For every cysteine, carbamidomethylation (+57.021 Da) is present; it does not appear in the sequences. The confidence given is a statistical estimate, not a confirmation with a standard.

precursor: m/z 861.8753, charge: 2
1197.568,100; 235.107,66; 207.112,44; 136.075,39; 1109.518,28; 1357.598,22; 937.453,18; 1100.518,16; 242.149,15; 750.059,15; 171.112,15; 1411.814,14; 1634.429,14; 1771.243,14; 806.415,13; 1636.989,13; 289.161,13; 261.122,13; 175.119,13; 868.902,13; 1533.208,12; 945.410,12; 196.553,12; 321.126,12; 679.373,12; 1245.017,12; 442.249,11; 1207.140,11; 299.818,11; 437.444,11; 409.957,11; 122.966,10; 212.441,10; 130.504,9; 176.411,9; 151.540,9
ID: AYMCPYMQFIEGGR
Conf.: 0.99
Modified residues: only the fixed ones
Molecular formula: C76H111N19O21S3
Calculated mass: 1721.7364 Da
Precursor mass error: -0.2 ppm
Intensity explained: 53%
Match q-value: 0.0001
Neutral mass: 1721.736 Da
Ions assigned:
y10	1197.568
b2	235.107
a2	207.112
imm(Y)	136.075
y11	1357.598
y8	937.453
y9	1100.518
y7	806.415
y3	289.161
int. PY	261.122
y1	175.119

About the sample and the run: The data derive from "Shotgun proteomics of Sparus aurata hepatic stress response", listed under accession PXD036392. Organism of origin: Sparus aurata. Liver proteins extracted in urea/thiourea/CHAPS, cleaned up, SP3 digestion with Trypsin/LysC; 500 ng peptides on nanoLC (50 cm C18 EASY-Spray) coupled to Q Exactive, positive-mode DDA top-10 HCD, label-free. Experimental condition: material: liver; trial: net handling; time: 45 days. Proteins were subjected to digestion with trypsin. The experiment used Q Exactive as its mass spectrometer.